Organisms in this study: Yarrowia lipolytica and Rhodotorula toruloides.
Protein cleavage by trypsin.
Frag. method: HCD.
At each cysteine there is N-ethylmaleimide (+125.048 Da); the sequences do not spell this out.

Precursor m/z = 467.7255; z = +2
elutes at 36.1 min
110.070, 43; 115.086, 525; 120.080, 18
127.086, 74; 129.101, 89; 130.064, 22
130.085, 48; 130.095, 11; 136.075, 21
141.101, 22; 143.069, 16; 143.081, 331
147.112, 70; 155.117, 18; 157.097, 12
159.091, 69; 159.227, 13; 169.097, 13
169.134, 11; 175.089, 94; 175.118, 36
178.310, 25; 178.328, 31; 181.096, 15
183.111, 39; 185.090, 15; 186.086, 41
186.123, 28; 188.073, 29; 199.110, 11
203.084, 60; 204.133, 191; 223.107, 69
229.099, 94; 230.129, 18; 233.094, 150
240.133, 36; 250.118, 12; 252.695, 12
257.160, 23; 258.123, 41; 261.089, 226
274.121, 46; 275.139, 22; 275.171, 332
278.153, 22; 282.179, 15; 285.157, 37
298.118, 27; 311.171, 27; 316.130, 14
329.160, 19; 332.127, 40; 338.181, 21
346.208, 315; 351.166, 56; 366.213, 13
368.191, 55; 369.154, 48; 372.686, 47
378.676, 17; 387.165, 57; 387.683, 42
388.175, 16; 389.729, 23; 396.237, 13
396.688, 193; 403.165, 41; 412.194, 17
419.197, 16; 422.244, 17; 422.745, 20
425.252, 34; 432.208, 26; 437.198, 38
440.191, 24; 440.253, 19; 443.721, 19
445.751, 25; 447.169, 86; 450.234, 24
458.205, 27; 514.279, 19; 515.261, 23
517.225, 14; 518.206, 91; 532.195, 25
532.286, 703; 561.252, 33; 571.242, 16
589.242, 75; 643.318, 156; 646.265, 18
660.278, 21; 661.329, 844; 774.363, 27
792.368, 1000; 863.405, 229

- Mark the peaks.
  147.112  y(1)
204.133  y(2)
275.171  y(3)
346.208  y(4)
532.286  y(5)
661.329  y(6)
792.368  y(7)
396.688  y(7)^2
863.405  y(8)
432.208  y(8)^2
143.081  b(2)
274.121  b(3)
403.165  b(4)
589.242  b(5)
660.278  b(6)
129.101  y(1)-H2O
130.085  y(1)-NH3
186.123  y(2)-H2O
257.160  y(3)-H2O
515.261  y(5)-NH3
643.318  y(6)-H2O
774.363  y(7)-H2O
387.683  y(7)-H2O^2
388.175  y(7)-NH3^2
115.086  a(2)
175.089  int(AM-CO)
203.084  int(AM)
230.129  int(WA-CO)
233.094  int(ME-CO)
258.123  int(WA)
261.089  int(ME)
298.118  int(EW-H2O)
316.130  int(EW)
329.160  int(WAA)
332.127  int(AME)
369.154  int(EWA-H2O)
387.165  int(EWA)
447.169  int(MEW)
458.205  int(EWAA)
518.206  int(AMEW)
159.091  immonium W

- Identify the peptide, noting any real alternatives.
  {"AAMEWAAGK": "confident"}

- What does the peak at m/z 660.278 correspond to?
  m/z 660.278: b(6), the first 6 residues (AAMEWA), charge 1+.